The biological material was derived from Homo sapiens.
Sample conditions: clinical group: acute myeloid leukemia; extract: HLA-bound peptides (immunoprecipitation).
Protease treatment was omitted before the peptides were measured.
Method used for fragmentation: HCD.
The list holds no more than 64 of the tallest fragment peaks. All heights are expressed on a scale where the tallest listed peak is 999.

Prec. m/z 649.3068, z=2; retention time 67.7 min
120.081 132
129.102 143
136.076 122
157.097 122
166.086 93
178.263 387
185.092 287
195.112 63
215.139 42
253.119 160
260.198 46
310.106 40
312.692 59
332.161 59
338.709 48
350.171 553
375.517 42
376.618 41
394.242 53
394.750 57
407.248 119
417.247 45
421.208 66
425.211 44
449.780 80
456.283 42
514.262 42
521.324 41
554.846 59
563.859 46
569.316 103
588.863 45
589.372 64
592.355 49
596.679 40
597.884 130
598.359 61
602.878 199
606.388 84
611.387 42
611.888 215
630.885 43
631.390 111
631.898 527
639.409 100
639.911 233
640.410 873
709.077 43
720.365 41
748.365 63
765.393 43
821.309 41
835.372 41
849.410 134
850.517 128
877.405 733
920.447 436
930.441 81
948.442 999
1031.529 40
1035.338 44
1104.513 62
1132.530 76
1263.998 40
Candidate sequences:
  IERDFSEAPSF - 99%
Calculated mass: 1296.5986 Da | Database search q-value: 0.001 | Source protein: Myosin-binding protein H (MYBPH, Q13203)
Fragment annotation:
120.081 132 Imm-F
129.102 143 ?
136.076 122 ?
157.097 122 ?
166.086 93 y1
178.263 387 ?
185.092 287 ?
195.112 63 ?
215.139 42 a2
253.119 160 y2
260.198 46 ?
310.106 40 ?
312.692 59 ?
332.161 59 y3-H2O
338.709 48 ?
350.171 553 y3
375.517 42 ?
376.618 41 ?
394.242 53 ?
394.750 57 ?
407.248 119 ?
417.247 45 ?
421.208 66 y4
425.211 44 ?
449.780 80 ?
456.283 42 ?
514.262 42 b4
521.324 41 ?
554.846 59 ?
563.859 46 ?
569.316 103 ?
588.863 45 ?
589.372 64 ?
592.355 49 ?
596.679 40 ?
597.884 130 ?
598.359 61 ?
602.878 199 ?
606.388 84 ?
611.387 42 ?
611.888 215 ?
630.885 43 ?
631.390 111 ?
631.898 527 ?
639.409 100 ?
639.911 233 ?
640.410 873 ?
709.077 43 ?
720.365 41 a6
748.365 63 b6
765.393 43 ?
821.309 41 ?
835.372 41 ?
849.410 134 a7
850.517 128 ?
877.405 733 b7
920.447 436 a8
930.441 81 b8-H2O
948.442 999 b8
1031.529 40 ?
1035.338 44 ?
1104.513 62 ?
1132.530 76 b10
1263.998 40 ?